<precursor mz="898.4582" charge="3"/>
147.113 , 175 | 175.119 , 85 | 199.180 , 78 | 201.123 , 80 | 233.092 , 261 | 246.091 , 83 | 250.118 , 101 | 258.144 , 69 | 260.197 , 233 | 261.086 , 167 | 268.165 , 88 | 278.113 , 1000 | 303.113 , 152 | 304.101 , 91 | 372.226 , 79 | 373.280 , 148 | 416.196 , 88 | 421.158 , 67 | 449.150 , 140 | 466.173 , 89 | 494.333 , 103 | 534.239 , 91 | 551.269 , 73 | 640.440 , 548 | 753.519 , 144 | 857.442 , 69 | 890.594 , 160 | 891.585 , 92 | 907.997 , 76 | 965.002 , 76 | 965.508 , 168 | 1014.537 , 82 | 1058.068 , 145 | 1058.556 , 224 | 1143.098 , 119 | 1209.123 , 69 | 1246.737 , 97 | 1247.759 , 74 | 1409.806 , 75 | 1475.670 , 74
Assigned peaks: 147.113: y1, 260.197: y2, 373.280: y3, 640.440: y6, 753.519: y7, 890.594: y8, 1246.737: y11, 1409.806: y12, 965.002: y16(2+), 1014.537: y17(2+), 1058.068: y18(2+), 1143.098: y20(2+), 278.113: b2, 466.173: b4, 261.086: b2-17, 449.150: b4-17, 250.118: a2, 201.123: LS internal, 246.091: NM internal, 258.144: GLS internal, 268.165: PAV internal, 303.113: NMG internal, 416.196: NMGL internal, 494.333: PAVIL internal, 965.508: y16(2+) iso1
Peptide: YNMGLSVDFEQYNELHLPAVILK
ID confidence: very strong, 99%
Chemical formula: C124H189N29O36S
Calculated monoisotopic mass: 2692.3571 Da
Backbone bonds with an ion: 14 of 22
From protein: Rho GTPase activating protein 1 (ARHGAP1, A0AAA9SMB1)

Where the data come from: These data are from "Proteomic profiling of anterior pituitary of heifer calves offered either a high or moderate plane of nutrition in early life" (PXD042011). The origin of the sample is Bos taurus. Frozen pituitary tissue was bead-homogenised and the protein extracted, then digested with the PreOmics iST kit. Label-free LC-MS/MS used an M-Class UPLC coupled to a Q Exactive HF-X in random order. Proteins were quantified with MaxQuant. Recorded for this sample: material: anterior pituitary; treatment: high plane of nutrition; time: 21 weeks of age. The proteins had been digested by trypsin. Peptides were fragmented with HCD.